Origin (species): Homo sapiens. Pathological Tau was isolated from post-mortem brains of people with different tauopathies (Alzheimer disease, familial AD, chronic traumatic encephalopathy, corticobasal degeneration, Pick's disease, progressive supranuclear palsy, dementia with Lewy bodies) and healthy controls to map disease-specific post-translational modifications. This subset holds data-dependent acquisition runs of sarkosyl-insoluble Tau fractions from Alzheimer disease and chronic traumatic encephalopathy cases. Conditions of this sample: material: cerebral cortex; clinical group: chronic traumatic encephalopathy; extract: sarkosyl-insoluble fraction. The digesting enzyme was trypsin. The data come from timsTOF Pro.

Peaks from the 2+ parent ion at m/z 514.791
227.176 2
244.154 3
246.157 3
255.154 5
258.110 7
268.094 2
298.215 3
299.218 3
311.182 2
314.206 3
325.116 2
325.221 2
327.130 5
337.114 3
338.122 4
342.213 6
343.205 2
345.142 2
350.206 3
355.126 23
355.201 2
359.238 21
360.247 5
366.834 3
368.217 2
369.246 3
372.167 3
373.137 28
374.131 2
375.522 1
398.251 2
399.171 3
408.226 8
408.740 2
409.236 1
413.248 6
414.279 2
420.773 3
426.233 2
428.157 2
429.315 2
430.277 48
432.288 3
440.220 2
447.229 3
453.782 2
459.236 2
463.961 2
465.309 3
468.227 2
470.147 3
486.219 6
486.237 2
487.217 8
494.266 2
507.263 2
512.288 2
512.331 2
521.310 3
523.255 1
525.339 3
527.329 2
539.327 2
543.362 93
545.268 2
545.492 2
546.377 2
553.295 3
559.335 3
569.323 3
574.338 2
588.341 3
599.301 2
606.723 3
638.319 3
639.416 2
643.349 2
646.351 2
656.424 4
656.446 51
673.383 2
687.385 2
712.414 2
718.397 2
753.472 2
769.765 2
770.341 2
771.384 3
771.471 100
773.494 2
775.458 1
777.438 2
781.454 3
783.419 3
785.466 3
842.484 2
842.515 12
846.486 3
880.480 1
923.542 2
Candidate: (fo)-SAADIIALAR
How sure: moderate
Could also be: S(fo)AADIIALAR, very low
The peaks do not settle the modification site.
Observed mass: 1027.567 Da
Interpreted peaks, assuming the first: 246.16 = y2; 359.24 = y3; 430.28 = y4; 543.36 = y5; 656.45 = y6; 771.47 = y7; 842.52 = y8; 258.11 = b3; 373.14 = b4; 486.22 = b5; 599.30 = b6; 783.42 = b8; 342.21 = y3-NH3; 413.25 = y4-NH3; 639.42 = y6-NH3; 753.47 = y7-H2O; 355.13 = b4-H2O; 345.14 = a4; 227.18 = internal II